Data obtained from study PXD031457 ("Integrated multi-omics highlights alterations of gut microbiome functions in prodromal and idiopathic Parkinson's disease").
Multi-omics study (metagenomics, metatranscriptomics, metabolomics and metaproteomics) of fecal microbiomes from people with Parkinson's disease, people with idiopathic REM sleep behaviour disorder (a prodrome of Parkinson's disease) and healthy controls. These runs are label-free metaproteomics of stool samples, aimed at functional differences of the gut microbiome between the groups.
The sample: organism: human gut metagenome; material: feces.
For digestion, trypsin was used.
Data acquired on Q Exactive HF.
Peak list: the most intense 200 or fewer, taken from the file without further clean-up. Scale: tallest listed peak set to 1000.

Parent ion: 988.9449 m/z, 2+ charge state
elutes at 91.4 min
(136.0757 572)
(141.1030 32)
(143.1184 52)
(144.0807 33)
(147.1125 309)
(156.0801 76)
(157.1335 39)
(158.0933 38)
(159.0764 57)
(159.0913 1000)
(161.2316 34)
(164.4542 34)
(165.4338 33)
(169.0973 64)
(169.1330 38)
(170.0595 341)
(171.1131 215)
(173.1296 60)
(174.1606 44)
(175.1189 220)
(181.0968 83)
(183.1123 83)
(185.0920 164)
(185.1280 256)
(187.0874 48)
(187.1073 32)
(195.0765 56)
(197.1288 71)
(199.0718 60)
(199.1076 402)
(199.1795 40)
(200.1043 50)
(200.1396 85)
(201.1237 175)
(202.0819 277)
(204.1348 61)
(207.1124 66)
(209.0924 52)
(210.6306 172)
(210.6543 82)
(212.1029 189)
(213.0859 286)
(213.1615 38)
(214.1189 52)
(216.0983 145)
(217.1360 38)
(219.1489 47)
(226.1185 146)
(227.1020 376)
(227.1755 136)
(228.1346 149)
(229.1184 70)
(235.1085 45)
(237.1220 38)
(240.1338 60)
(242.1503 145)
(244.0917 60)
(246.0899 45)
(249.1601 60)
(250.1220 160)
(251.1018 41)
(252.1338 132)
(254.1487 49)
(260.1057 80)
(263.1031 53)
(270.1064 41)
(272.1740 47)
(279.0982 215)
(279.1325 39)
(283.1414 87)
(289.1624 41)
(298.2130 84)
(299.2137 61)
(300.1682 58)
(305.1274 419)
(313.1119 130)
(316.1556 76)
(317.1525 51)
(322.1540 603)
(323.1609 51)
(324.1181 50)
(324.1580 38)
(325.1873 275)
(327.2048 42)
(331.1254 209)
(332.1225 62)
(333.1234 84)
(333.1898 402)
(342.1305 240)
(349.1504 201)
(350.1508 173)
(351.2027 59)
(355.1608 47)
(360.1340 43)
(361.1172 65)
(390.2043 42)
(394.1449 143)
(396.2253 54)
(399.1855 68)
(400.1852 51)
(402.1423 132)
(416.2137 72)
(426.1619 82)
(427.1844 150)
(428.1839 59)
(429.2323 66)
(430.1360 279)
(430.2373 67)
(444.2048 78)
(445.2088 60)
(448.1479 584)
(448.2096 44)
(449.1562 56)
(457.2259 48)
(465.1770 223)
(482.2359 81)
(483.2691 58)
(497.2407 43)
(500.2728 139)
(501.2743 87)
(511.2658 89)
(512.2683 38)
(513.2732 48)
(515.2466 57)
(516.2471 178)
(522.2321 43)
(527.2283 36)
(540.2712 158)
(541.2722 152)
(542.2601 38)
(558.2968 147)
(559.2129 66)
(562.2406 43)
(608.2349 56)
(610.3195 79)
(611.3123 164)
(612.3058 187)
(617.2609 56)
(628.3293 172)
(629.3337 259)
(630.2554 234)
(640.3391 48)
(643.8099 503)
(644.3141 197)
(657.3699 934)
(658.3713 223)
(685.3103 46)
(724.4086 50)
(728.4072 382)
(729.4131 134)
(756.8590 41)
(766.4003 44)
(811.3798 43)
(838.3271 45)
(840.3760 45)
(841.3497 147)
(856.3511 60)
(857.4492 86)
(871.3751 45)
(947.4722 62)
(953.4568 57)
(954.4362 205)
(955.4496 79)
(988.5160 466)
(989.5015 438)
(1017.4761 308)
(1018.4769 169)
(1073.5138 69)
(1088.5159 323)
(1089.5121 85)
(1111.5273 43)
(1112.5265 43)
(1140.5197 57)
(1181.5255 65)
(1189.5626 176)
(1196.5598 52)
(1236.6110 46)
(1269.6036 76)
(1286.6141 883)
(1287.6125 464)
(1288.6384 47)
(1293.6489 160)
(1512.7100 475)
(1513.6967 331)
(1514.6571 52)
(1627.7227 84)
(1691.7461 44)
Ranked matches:
1. WYDPEPTAC[Carbamidomethyl]EAPNLWK: 99%
Molecular formula: C91H125N21O27S; Calculated monoisotopic mass: 1975.8774 Da; Mass error: -1.1 ppm; Matched intensity: 39%; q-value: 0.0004; Neutral mass: 1975.875 Da
Matched peaks: imm(Y) at 136.0757, y1+ at 147.1125, imm(W) at 159.0913, int(APN) at 283.1414, a2+ at 322.1540, a2+ iso1 at 323.1609, int(DPE-H2O) at 324.1181, int(PNL) at 325.1873, int(TAC[Carbamidomethyl]) at 333.1234, y2+ at 333.1898, int(DPE) at 342.1305, int(AC[Carbamidomethyl]E) at 361.1172, int(APNL) at 396.2253, int(EPTA) at 399.1855, b3+ at 465.1770, int(PNLW) at 511.2658, int(PNLW) iso1 at 512.2683, int(PTAC[Carbamidomethyl]E) at 559.2129, int(PTAC[Carbamidomethyl]EA) at 630.2554, y5-NH3+ at 640.3391, y11++ at 643.8099, y11++ iso1 at 644.3141, y5+ at 657.3699, y5+ iso1 at 658.3713, y6+ at 728.4072, y6+ iso1 at 729.4131, y13++ at 756.8590, y7+ at 857.4492, y8+ at 1017.4761, y8+ iso1 at 1018.4769, y9+ at 1088.5159, y9+ iso1 at 1089.5121, y10+ at 1189.5626, y11+ at 1286.6141, y11+ iso1 at 1287.6125, y13+ at 1512.7100, y14+ at 1627.7227